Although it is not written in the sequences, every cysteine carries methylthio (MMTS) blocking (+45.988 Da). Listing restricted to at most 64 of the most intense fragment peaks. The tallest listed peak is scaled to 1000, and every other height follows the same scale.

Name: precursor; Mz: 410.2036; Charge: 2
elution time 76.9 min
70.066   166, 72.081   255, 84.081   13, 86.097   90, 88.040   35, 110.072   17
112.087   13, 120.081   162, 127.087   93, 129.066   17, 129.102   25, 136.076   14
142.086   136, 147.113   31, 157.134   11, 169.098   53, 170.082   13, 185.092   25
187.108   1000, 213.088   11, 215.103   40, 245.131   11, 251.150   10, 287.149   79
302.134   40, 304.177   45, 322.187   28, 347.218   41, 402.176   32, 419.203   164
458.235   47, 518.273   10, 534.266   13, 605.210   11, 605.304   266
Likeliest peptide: DVFRDPA (probable)
Mods: none; Chemical formula: C36H54N10O12; Share of listed intensity explained: 77%; Species: Homo sapiens; Precursor neutral mass: 818.393 Da; Residues the ladder does not order: D1-V2, P6-A7
Interpreted peaks: [(70.07, "Imm-P"), (72.08, "Imm-V"), (88.04, "a1"), (112.09, "Imm-R-NH3"), (120.08, "Imm-F"), (169.10, "y2-H2O"), (185.09, "internal-DP-CO"), (187.11, "y2"), (213.09, "internal-DP"), (215.10, "b2"), (302.13, "y3"), (304.18, "internal-FR"), (419.20, "internal-FRD"), (458.24, "y4"), (518.27, "b4"), (605.30, "y5")]

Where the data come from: Sample organism: Homo sapiens. Recorded for this sample: material: nuclear extract of leukemia cells; treatment: anti-BRD4 pull-down; extract: BRD4 immunopurification, on-bead digest. The proteins underwent trypsin digestion. Acquisition: HCD on Q Exactive.